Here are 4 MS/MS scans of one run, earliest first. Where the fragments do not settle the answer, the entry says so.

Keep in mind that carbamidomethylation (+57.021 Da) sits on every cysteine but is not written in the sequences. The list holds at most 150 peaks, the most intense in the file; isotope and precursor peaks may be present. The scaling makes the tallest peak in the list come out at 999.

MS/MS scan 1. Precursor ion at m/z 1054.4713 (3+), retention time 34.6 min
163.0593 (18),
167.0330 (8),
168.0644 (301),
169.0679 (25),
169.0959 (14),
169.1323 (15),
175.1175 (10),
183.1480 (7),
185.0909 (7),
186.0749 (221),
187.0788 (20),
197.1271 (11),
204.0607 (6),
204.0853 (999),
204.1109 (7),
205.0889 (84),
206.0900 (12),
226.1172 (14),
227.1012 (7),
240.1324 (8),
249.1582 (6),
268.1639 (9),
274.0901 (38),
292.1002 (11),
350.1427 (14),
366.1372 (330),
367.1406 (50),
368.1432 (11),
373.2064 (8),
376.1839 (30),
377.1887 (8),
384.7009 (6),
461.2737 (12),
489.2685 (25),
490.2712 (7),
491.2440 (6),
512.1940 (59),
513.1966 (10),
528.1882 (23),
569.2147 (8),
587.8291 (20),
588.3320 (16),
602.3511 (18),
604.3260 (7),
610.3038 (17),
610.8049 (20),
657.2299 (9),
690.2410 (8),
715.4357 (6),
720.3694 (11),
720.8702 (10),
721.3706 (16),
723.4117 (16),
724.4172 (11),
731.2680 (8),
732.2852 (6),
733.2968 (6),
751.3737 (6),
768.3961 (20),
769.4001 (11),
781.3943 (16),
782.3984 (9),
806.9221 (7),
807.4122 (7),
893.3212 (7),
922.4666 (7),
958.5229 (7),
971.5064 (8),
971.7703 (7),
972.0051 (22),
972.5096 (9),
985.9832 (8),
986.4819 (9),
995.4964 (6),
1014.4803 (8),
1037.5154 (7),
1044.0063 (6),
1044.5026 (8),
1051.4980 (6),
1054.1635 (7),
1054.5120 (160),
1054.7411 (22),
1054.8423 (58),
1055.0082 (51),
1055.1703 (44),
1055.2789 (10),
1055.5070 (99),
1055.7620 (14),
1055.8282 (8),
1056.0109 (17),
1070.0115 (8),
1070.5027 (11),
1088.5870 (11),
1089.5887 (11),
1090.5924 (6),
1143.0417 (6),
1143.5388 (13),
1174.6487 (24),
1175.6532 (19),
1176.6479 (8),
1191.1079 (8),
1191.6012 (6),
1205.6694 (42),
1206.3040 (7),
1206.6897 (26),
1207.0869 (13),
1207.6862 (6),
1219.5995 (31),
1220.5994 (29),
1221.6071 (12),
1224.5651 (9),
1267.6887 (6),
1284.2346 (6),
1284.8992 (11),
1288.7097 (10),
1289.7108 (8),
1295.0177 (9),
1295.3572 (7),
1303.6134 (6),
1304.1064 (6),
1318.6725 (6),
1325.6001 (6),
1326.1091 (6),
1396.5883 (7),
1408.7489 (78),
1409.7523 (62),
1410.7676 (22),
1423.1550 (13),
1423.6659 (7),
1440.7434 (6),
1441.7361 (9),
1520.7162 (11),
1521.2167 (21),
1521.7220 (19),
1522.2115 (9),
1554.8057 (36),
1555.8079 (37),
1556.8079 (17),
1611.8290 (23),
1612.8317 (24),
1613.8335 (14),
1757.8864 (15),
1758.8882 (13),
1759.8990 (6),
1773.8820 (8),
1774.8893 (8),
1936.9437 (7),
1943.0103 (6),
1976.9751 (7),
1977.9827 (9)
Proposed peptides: {"LDFIILNETK carrying about 1956 Da of N-glycan of unsettled composition": "90%"}
Measured neutral mass: 3160.392 Da
Peaks accounted for:
  204.09 HexNAc
  366.14 HexHexNAc
  168.06 HexNAc-2H2O
  186.07 HexNAc-H2O
  205.09 HexNAc+i
  1408.75 Y1
  1409.75 Y1+i
  512.19 HexHexNAcFuc
  367.14 HexHexNAc+i
  1205.67 Y0
  1555.81 Y1+Fuc+i
  1554.81 Y1+Fuc
  376.18 b3
  169.07 HexNAc-2H2O+i
  489.27 b4
  1612.83 Y2+i
  528.19 Hex2HexNAc
  1611.83 Y2
  1410.77 Y1+2i
  187.08 HexNAc-H2O+i
  602.35 b5
  1556.81 Y1+Fuc+2i
  1757.89 Y2+Fuc
  1613.83 Y2+2i
  1758.89 Y2+Fuc+i
  206.09 HexNAc+2i
  461.27 a4
  368.14 HexHexNAc+2i
  513.20 HexHexNAcFuc+i
  377.19 b3+i
  490.27 b4+i
  1759.90 Y2+Fuc+2i

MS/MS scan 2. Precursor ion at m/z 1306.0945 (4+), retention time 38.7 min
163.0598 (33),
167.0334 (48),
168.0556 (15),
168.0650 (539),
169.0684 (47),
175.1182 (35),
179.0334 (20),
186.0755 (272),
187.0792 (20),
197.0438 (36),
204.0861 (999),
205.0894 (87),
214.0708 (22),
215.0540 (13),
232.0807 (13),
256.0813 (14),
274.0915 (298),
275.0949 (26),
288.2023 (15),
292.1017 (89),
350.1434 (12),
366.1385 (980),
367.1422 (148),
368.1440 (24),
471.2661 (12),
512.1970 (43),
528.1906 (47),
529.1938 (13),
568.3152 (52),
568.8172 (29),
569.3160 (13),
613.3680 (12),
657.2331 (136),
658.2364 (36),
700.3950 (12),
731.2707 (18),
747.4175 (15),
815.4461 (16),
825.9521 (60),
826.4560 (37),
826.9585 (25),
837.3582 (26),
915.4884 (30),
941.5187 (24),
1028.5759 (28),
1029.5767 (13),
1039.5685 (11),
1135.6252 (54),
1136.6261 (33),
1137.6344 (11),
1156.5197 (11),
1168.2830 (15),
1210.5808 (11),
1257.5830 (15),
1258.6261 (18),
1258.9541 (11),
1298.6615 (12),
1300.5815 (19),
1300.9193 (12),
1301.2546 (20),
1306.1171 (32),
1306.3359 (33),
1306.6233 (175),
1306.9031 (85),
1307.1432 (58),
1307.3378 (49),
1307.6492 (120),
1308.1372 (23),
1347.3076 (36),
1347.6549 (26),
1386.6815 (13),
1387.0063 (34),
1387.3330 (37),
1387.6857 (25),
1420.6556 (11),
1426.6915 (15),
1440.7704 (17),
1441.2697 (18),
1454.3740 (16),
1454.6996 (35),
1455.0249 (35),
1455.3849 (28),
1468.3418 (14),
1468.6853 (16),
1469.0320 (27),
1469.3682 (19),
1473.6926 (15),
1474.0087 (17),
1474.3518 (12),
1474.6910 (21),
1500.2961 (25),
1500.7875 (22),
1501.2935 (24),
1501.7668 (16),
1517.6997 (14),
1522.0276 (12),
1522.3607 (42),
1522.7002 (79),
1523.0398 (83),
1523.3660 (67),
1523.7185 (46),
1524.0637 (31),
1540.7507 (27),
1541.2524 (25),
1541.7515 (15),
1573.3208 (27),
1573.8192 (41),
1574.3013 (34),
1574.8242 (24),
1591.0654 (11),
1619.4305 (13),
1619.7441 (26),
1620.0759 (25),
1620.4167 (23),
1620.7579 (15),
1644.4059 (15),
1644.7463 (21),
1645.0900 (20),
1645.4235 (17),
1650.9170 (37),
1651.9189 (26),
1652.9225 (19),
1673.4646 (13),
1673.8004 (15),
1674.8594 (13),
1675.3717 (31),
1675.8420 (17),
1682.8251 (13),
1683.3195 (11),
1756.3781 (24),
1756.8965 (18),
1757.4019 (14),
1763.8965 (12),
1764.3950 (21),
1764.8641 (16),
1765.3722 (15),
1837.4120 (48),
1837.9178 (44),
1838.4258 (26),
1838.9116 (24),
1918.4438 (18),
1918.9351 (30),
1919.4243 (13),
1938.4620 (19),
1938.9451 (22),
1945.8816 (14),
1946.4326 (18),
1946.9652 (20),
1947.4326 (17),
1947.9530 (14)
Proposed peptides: {"RSN[Glycan:HexNAc5Hex6Fuc1NeuAc1]YTPITNVPPEVTVLTNSPVELR": "90%"}
Modified residues: an N-glycan of composition HexNAc5Hex6Fuc1NeuAc1 on N3
Molecular formula: C216H354N40O107
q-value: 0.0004
Measured neutral mass: 5220.349 Da
Peaks accounted for:
  204.09 HexNAc
  366.14 HexHexNAc
  168.07 HexNAc-2H2O
  274.09 NeuAc-H2O
  186.08 HexNAc-H2O
  367.14 HexHexNAc+i
  657.23 HexHexNAcNeuAc
  292.10 NeuAc
  205.09 HexNAc+i
  825.95 y15²⁺
  169.07 HexNAc-2H2O+i
  528.19 Hex2HexNAc
  512.20 HexHexNAcFuc
  1573.82 Y1+Fuc²⁺+i
  1650.92 y15
  826.46 y15²⁺+i
  658.24 HexHexNAcNeuAc+i
  175.12 y1
  1675.37 Y2+Fuc²⁺+i
  915.49 y8
  1028.58 y9
  1573.32 Y1+Fuc²⁺
  275.09 NeuAc-H2O+i
  1651.92 y15+i
  826.96 y15²⁺+2i
  1500.30 Y1²⁺
  368.14 HexHexNAc+2i
  941.52 b17²⁺
  1501.29 Y1²⁺+2i
  1500.79 Y1²⁺+i
  1764.40 Y4²⁺+i
  187.08 HexNAc-H2O+i
  1652.92 y15+2i
  288.20 y2
  1674.86 Y2+Fuc²⁺
  1029.58 y9+i
  529.19 Hex2HexNAc+i
  1682.83 Y3²⁺
  1763.90 Y4²⁺
  613.37 y5
  700.40 y6
  1039.57 y19²⁺
  1683.32 Y3²⁺+i

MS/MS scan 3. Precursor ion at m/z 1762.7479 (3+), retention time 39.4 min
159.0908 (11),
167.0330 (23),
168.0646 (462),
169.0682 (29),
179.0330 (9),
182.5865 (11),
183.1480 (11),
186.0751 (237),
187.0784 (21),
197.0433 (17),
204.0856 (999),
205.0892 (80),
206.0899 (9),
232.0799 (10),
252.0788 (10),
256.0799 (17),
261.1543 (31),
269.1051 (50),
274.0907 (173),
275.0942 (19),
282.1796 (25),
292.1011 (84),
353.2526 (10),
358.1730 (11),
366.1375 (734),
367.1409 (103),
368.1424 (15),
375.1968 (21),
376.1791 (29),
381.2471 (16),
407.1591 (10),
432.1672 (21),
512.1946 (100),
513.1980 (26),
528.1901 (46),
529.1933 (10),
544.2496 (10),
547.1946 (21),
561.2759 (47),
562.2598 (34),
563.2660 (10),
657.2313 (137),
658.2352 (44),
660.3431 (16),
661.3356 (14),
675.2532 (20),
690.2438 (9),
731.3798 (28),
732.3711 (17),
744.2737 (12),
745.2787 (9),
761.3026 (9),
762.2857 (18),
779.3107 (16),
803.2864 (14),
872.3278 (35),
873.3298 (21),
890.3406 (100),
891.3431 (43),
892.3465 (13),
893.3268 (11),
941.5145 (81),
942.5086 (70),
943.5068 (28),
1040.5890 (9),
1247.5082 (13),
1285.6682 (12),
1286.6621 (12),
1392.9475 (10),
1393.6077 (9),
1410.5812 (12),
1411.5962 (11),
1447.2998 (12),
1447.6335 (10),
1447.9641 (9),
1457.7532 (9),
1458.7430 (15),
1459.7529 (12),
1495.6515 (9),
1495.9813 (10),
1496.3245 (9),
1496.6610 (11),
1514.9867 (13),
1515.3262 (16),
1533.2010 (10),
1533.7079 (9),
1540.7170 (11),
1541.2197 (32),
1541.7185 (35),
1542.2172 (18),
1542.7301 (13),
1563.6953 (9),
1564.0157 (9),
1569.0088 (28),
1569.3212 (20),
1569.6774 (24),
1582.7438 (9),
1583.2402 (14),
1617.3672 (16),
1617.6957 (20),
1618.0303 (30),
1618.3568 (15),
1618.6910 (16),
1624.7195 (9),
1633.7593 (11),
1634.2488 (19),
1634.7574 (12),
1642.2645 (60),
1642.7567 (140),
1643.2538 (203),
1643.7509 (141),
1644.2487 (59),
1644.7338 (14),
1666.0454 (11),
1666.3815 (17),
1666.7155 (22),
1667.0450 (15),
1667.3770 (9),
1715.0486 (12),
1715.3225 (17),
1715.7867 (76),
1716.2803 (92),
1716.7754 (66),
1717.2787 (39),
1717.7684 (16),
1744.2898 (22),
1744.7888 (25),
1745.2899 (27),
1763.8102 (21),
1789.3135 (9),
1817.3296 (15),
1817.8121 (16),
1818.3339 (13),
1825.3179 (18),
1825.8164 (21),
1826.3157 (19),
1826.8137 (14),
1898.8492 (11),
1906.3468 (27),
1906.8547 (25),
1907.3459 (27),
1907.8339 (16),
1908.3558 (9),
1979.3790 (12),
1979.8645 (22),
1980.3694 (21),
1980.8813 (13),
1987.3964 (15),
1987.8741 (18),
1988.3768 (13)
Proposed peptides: {"MHYDQSQPPYYNVTAMNVPIAVWNGGK carrying about 2206 Da of N-glycan of unsettled composition": "90%"}
Measured neutral mass: 5285.222 Da
Peaks accounted for:
  204.09 HexNAc
  366.14 HexHexNAc
  168.06 HexNAc-2H2O
  186.08 HexNAc-H2O
  1643.25 Y1²⁺+2i
  274.09 NeuAc-H2O
  1643.75 Y1²⁺+3i
  1642.76 Y1²⁺+i
  657.23 HexHexNAcNeuAc
  367.14 HexHexNAc+i
  890.34 b7
  512.19 HexHexNAcFuc
  292.10 NeuAc
  941.51 y9
  205.09 HexNAc+i
  1642.26 Y1²⁺
  269.11 b2
  561.28 y5
  528.19 Hex2HexNAc
  658.24 HexHexNAcNeuAc+i
  891.34 b7+i
  1541.72 Y0²⁺+2i
  872.33 b7-H2O
  1541.22 Y0²⁺+i
  261.15 y3
  169.07 HexNAc-2H2O+i
  731.38 y7
  513.20 HexHexNAcFuc+i
  282.18 PIA internal
  187.08 HexNAc-H2O+i
  375.20 y4
  547.19 b4
  432.17 b3
  873.33 b7-H2O+i
  675.25 b5
  275.09 NeuAc-H2O+i
  1542.22 Y0²⁺+3i
  762.29 b6
  381.25 VPIA internal
  660.34 y6
  368.14 HexHexNAc+2i
  892.35 b7+2i
  1247.51 b10
  1286.66 y12+i
  1285.67 y12
  1410.58 b11
  744.27 b6-H2O
  159.09 immonium W
  1540.72 Y0²⁺
  1411.60 b11+i
  358.17 y4-NH3
  529.19 Hex2HexNAc+i
  745.28 b6-H2O+i

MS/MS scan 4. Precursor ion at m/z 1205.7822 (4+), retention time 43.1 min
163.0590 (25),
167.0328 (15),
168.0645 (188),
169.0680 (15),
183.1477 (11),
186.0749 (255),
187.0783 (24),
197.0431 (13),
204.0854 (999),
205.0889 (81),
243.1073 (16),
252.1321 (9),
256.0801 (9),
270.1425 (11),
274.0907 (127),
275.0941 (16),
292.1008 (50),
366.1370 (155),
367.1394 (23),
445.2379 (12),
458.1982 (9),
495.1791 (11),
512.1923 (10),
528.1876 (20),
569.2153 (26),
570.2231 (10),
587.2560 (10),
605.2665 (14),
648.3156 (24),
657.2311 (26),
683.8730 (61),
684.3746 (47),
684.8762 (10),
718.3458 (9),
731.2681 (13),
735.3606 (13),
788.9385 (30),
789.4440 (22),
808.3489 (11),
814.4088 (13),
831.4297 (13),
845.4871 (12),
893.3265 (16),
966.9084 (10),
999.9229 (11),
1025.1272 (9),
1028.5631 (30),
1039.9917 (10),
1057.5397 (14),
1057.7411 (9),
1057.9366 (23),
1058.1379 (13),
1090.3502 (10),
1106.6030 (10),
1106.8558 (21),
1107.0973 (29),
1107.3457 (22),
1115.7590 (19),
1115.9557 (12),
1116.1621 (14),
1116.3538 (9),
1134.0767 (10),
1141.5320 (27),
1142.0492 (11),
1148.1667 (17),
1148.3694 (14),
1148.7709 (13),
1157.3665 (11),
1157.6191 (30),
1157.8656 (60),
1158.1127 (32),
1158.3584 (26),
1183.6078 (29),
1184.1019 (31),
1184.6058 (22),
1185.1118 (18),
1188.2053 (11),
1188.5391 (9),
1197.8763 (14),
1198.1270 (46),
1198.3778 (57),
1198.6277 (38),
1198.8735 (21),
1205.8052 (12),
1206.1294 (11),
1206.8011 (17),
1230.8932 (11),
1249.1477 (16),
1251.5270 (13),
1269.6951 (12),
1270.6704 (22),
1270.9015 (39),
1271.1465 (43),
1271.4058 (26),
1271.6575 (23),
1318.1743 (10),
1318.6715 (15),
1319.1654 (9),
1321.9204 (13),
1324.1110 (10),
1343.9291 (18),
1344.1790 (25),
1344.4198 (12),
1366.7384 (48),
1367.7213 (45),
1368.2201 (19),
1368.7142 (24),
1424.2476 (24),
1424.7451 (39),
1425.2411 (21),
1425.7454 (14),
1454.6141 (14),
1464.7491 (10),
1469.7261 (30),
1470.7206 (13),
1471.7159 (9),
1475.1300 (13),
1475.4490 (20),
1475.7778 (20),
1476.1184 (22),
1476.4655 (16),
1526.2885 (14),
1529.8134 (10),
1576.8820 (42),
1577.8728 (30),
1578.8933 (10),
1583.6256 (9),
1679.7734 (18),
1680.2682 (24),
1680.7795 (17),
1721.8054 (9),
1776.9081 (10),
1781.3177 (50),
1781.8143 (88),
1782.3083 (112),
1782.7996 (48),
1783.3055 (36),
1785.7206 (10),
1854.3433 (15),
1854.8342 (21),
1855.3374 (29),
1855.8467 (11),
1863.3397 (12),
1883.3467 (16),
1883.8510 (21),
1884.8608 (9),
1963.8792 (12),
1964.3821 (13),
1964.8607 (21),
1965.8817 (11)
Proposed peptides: unknown
Measured neutral mass: 4819.100 Da

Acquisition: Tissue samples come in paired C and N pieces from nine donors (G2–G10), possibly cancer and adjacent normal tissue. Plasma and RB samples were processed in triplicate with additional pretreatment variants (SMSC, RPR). The proteins had been digested by trypsin. The technique used to fragment the peptides was HCD.